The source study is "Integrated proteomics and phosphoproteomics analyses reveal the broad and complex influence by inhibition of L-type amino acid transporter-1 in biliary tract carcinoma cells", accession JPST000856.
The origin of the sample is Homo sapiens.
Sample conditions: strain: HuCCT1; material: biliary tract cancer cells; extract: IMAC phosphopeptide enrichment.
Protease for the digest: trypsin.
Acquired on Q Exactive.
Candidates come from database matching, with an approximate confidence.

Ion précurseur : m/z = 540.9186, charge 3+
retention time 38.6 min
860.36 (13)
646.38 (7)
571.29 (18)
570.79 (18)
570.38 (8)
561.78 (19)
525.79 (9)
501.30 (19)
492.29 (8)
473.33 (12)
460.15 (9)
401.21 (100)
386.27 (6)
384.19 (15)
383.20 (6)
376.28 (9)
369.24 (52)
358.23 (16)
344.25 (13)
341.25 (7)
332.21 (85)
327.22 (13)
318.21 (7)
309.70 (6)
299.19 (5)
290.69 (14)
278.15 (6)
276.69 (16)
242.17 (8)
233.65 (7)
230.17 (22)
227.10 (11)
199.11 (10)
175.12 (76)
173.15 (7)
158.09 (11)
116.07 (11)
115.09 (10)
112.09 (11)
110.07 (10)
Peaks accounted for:
  175.12 y1+ +R
  401.21 y3+ +PE
  860.36 y7+
  386.27 b1+ +(+229.16)-R
  242.17 b2++ +P
  290.69 b3++ +P
  158.09 y1-NH3+
  383.20 y3-H2O+
  384.19 y3-NH3+
  233.65 b2-NH3++
  332.21 b4-H3PO4++
  561.78 b8-H3PO4++
  199.11 int(PE-CO)
  227.10 int(PE)
  460.15 int(PC(+57.02)SD)
  112.09 immonium R-NH3
  230.17 cleaved tag
Rank 1: (+229.16)-RPPT(+79.97)PC(+57.02)SDPER
Estimated probability: 0.99
Matched intensity: 60% | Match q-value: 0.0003 | Species: Homo sapiens